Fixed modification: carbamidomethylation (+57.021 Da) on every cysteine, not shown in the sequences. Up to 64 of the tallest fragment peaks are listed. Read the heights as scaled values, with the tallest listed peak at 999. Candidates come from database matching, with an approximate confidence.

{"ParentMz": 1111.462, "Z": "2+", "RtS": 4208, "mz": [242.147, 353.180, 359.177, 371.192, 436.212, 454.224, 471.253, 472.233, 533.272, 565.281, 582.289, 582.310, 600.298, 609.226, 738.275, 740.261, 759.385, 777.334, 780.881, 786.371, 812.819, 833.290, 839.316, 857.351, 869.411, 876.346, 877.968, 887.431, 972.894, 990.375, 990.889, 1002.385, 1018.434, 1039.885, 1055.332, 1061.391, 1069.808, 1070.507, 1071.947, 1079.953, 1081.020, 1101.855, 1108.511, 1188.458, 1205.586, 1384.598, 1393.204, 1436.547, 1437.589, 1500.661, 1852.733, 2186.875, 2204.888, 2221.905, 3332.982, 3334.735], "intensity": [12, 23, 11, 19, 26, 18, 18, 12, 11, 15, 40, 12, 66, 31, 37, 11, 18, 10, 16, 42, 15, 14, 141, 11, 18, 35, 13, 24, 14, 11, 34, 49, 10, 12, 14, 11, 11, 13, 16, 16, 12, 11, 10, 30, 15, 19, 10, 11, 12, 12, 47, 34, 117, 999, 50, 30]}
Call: EIQTQWTM(+15.99)WYTEDM(+15.99)DGR
Conf.: near certain
Modifications: oxidation on M8 and oxidation on M14
Formula: C95H136N24O34S2
Theoretical neutral mass: 2220.9092 Da
Intensity explained: 67%
Bonds covered: 10 of 16
Order not shown by the fragments: E1-Q3, D13-R17
Peak annotations:
  609.226 y5
  738.275 y6
  839.316 y7
  1002.385 y8
  1188.458 y9
  1436.547 y11
  371.192 b3
  472.233 b4
  600.298 b5
  786.371 b6
  887.431 b7
  353.180 b3-H2O
  454.224 b4-H2O
  582.289 b5-H2O
  869.411 b7-H2O
  2221.905 precursor
  471.253 internal IQTQ

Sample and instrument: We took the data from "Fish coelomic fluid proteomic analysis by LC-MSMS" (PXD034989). Digestion: trypsin. The mass spectrometer used for acquisition was timsTOF Pro.